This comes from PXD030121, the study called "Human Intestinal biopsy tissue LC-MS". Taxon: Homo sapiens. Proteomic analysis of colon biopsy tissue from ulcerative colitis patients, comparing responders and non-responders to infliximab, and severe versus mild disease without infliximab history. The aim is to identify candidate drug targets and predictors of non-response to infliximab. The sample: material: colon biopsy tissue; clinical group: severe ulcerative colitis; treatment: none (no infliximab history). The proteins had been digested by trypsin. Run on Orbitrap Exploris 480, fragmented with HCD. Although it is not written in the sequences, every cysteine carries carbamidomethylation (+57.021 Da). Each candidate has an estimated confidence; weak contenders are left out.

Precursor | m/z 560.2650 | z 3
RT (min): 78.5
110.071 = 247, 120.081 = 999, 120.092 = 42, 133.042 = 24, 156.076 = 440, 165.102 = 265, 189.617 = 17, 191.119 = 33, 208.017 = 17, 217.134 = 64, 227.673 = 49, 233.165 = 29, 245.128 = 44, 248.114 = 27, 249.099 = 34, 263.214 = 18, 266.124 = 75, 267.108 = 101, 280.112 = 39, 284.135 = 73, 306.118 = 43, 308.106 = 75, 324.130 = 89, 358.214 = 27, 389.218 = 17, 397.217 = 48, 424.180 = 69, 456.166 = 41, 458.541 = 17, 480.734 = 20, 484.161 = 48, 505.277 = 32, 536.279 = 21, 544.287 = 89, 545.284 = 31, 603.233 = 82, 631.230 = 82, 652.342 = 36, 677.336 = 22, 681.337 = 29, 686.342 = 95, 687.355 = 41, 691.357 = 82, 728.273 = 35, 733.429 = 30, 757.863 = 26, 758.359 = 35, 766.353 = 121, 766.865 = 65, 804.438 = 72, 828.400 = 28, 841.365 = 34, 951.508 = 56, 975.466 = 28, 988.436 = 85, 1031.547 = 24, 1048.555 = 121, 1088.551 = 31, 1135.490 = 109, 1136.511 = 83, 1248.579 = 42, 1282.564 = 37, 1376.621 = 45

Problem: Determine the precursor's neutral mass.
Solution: The expression (m/z − 1.00728) × 3 evaluates to 1677.773 Da.

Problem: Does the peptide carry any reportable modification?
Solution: No.

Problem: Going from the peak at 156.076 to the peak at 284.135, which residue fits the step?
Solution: Observed 128.059, residue mass 128.059, matched to glutamine (Q).

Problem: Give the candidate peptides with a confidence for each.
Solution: FCADHPFLFFIQH, 0.99

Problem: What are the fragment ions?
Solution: {"y1": 156.076, "y2": 284.135, "y3": 397.217, "y4": 544.287, "y5": 691.357, "y6": 804.438, "y7": 951.508, "y8": 1048.555, "y11(2+)": 686.342, "y12(2+)": 766.353, "b2": 308.106, "b5": 631.230, "b6": 728.273, "b8": 988.436, "b9": 1135.490, "b10": 1282.564, "y2-H2O": 266.124, "y2-NH3": 267.108, "y8-NH3": 1031.547, "y11-H2O(2+)": 677.336, "a2": 280.112, "a5": 603.233, "internal PF-CO": 217.134, "internal PF": 245.128, "internal ADH": 324.130, "internal PFL": 358.214, "internal FIQ": 389.218, "internal CADH": 484.161, "internal PFLF": 505.277, "immonium H": 110.071, "immonium F": 120.081, "immonium C(cam)": 133.042}